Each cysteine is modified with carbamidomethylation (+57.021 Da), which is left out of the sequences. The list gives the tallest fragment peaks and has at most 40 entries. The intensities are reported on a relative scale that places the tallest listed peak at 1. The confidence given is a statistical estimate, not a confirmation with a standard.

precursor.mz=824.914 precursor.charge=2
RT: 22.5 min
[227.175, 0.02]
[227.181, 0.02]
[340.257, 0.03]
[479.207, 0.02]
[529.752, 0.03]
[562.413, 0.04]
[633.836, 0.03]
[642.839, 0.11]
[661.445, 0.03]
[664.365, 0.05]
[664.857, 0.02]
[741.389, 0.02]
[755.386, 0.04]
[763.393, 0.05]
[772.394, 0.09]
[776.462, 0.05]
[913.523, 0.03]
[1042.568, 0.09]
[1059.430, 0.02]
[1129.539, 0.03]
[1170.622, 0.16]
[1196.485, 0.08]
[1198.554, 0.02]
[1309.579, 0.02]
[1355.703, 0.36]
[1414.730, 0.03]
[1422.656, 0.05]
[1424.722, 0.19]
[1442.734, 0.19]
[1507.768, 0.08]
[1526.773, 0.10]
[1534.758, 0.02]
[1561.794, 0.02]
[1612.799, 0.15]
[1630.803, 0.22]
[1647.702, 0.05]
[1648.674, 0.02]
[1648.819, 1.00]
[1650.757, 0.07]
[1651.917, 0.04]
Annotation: 479.207 = y5, 1059.430 = y10, 1196.485 = y11, 1309.579 = y12, 1422.656 = y13, 227.175 = b2, 340.257 = b3, 661.445 = b6, 776.462 = b7, 913.523 = b8, 1042.568 = b9, 1170.622 = b10, 642.839 = b11++, 1355.703 = b12, 1442.734 = b13, 772.394 = b14++, 633.836 = b11-H2O++, 1424.722 = b13-H2O, 763.393 = b14-H2O++, 1414.730 = a13, 1648.819 = prec
Interpretation: ILILHADHEQNASTS
Confidence: firm
PTMs: none
Chemical formula: C70H113N21O25
Backbone bonds with an ion: 13 of 14
Measured neutral mass: 1647.813 Da
Stretches of unproven order: none

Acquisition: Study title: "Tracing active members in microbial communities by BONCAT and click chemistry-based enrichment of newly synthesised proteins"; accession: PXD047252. Species listed for the study: Saccharomyces cerevisiae and Escherichia coli str. K-12 substr. W3110. The study develops a workflow to enrich newly synthesised proteins labelled by BONCAT (azidohomoalanine) using click chemistry and streptavidin affinity capture for metaproteomics. It was tested on a mixture of AHA-labelled E. coli shifted from glucose to lactose and unlabelled yeast. It was then applied to a laboratory biogas reactor community shifted from glucose to ethanol. Sample conditions: extract: newly synthesised protein eluate (amino acid-blocked streptavidin beads). Digestion protease: trypsin. Mass spectrometer: Bruker Daltonics timsTOF series.